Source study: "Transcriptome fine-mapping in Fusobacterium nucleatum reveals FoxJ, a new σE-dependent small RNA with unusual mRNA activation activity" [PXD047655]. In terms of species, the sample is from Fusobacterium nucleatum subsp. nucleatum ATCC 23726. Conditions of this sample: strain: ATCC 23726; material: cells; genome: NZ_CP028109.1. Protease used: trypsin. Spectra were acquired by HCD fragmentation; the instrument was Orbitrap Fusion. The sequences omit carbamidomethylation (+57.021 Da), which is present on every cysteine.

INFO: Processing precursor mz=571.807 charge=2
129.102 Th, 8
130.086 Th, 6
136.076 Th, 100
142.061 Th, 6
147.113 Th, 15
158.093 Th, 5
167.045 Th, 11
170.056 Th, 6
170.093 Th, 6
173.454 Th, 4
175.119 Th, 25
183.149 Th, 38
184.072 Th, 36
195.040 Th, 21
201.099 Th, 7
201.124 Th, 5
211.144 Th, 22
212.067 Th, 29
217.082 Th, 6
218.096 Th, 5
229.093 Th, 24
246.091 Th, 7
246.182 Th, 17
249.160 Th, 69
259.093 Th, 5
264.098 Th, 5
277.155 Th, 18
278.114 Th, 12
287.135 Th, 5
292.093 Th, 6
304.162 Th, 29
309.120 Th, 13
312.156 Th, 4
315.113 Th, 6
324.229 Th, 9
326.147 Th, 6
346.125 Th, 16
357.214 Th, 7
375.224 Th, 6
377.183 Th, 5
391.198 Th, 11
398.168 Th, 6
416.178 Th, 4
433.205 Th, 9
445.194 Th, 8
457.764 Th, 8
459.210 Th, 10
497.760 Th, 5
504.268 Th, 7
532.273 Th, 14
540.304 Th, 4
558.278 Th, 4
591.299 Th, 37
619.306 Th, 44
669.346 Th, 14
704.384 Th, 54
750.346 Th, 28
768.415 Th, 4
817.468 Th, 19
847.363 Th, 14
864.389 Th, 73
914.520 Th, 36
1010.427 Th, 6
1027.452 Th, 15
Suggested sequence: NNPIISEEVK
Estimated confidence: firm, 99%
Molecular formula: C49H83N13O18
Calculated monoisotopic mass: 1141.5979 Da
Bonds covered: 8 of 9
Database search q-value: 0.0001
Protein's organism: Fusobacterium nucleatum
Order not fixed by the main ion series: none
Annotation:
- 129.102: y1-H2O
- 130.086: y1-NH3
- 147.113: y1
- 201.099: a2
- 212.067: b2-NH3
- 229.093: b2
- 246.182: y2
- 309.120: b3-NH3
- 324.229: PII internal
- 326.147: b3
- 346.125: SEE internal
- 357.214: y3-H2O
- 375.224: y3
- 445.194: SEEV internal
- 457.764: y8++
- 459.210: ISEE internal
- 504.268: y4
- 540.304: PIISE internal
- 591.299: y5
- 669.346: PIISEE internal
- 704.384: y6
- 817.468: y7
- 914.520: y8
Probable second peptide in the scan: LYNMSVEER, 2+, precursor 570.77. Ions: y1 175.119, b2 277.155, y2 304.162, b3 391.198, y3 433.205, y4 532.273, y5 619.306, y6 750.346, y7 864.389, y8 1027.452